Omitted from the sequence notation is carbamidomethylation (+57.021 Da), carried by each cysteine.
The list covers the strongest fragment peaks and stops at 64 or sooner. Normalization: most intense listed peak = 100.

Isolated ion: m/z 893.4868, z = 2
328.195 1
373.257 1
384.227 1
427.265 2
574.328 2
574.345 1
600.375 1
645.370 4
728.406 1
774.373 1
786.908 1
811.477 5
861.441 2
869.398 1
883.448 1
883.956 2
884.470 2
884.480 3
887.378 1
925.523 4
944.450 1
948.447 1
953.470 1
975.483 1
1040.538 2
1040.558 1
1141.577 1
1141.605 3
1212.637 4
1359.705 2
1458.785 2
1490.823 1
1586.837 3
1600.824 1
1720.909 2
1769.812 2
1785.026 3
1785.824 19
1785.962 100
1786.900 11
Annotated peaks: 373.257 -> y3; 600.375 -> y5; 811.477 -> y7; 925.523 -> y8; 1040.558 -> y9; 1141.605 -> y10; 1212.637 -> y11; 1359.705 -> y12; 1458.785 -> y13; 1586.837 -> y14; 328.195 -> b3; 427.265 -> b4; 574.328 -> b5; 645.370 -> b6; 861.441 -> b8; 975.483 -> b9; 728.406 -> b7-18; 884.480 -> p-18^2; 1785.962 -> p
Proposed peptide: AKQVFATDNPNQVVVR - confident
Molecular formula: C78H128N24O24; Monoisotopic mass: 1784.9533 Da; Share of listed intensity explained: 71%; Bond coverage: 10 of 15; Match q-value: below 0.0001; From protein: Phosphoribosylaminoimidazole-succinocarboxamide synthase (purC, A0A3M7TIC6); Measured neutral mass: 1784.959 Da

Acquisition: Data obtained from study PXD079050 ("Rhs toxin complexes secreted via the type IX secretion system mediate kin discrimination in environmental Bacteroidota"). The sample was obtained from Chryseobacterium nematophagum. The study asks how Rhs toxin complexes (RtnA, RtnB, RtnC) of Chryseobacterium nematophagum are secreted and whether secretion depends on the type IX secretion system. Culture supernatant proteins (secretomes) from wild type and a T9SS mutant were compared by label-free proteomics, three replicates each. Conditions of this sample: material: culture supernatant (secreted proteins); time: overnight culture; extract: TCA precipitation. The protease here was trypsin. These spectra were measured on timsTOF HT.